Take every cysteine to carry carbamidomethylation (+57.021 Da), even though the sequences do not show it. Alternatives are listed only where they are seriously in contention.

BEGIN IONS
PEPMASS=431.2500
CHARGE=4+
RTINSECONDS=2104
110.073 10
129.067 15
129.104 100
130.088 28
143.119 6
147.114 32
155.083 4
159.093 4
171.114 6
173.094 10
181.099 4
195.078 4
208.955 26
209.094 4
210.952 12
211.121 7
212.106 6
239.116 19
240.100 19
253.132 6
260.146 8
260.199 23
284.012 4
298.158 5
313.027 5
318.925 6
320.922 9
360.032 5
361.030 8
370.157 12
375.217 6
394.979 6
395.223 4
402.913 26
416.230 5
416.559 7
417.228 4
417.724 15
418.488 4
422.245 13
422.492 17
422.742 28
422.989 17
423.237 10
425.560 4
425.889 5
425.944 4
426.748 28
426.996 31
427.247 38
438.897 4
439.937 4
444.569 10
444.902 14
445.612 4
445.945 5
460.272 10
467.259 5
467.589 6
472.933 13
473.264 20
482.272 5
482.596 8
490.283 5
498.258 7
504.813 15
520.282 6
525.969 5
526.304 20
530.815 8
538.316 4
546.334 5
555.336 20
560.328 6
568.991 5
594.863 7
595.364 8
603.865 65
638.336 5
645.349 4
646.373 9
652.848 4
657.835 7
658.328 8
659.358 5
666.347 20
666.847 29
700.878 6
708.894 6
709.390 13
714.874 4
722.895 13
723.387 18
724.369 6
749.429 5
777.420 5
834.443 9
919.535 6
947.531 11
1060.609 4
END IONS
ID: QQMKPTWRVHGIIK
ID confidence: highly likely
Also possible: none in contention
Formula: C78H128N24O18S
Theoretical neutral mass: 1720.9559 Da
Error: +8.7 ppm
Explained intensity: 51%
Backbone bonds with an ion: 6 of 13
Source protein: Xaa-Arg dipeptidase (PM20D2, Q8IYS1)
Taxon: Homo sapiens
Fragment assignments: {"147.114": "y1", "260.199": "y2", "504.813": "y8(2+)", "555.336": "y9(2+)", "603.865": "y10(2+)", "402.913": "y10(3+)", "445.612": "y11(3+)", "129.104": "y1-H2O", "130.088": "y1-NH3", "546.334": "y9-H2O(2+)", "594.863": "y10-H2O(2+)", "239.116": "b2-H2O", "240.100": "b2-NH3", "370.157": "b3-H2O", "498.258": "b4-H2O", "298.158": "b5-H2O(2+)", "638.336": "b10-NH3(2+)", "666.347": "b11-H2O(2+)", "666.847": "b11-NH3(2+)", "722.895": "b12-H2O(2+)", "723.387": "b12-NH3(2+)", "426.748": "precursor-H2O(4+)", "426.996": "precursor-NH3(4+)", "777.420": "int(PTWRVH)", "110.073": "imm. H", "159.093": "imm. W", "427.247": "precursor-NH3(4+)+i", "445.945": "y11(3+)+i", "595.364": "y10-H2O(2+)+i"}

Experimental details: Sample from Homo sapiens. Proteolytic enzyme: trypsin. Dissociation method: HCD.